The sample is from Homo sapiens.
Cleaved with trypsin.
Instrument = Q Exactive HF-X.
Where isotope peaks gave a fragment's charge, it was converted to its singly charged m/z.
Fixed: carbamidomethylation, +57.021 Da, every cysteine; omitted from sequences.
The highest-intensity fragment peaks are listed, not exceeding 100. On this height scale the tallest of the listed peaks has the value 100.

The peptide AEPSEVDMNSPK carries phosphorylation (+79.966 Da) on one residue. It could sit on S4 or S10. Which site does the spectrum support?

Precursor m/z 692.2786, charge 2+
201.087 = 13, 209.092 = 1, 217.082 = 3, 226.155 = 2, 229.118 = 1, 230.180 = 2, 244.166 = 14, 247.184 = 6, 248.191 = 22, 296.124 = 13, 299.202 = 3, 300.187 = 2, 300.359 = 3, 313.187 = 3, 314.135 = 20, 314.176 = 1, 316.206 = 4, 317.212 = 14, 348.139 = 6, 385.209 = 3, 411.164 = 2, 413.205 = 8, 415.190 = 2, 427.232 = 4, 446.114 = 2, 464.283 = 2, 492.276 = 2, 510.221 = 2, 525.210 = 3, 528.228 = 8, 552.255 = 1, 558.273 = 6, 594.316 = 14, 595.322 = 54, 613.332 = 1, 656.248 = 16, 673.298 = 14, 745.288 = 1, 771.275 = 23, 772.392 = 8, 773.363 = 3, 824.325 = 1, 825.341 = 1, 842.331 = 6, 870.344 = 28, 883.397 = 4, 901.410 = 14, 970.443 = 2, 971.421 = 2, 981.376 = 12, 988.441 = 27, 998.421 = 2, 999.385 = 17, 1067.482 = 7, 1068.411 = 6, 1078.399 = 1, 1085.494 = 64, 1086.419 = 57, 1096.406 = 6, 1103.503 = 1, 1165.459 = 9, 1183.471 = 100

So it is S10: AEPSEVDMNS(+79.97)PK. Compatible with y6 at 771.275, y7 at 870.344 and y8 at 999.385: S10. Not compatible: S4.

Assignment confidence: almost certain, 99%
Fragment annotation:
  201.087 b2
  217.082 int SE
  226.155 y2-H2O
  229.118 int EV
  244.166 y2
  296.124 int EPS-H2O
  313.187 y3-H3PO4
  314.135 int EPS
  411.164 y3
  413.205 int PSEV
  427.232 y4-H3PO4
  525.210 y4
  528.228 int PSEVD
  558.273 y5-H3PO4
  656.248 y5
  673.298 y6-H3PO4
  771.275 y6
  870.344 y7
  901.410 y8-H3PO4
  981.376 y8-H2O
  988.441 y9-H3PO4
  999.385 y8
  1068.411 y9-H2O
  1085.494 y10-H3PO4
  1086.419 y9
  1165.459 y10-H2O
  1183.471 y10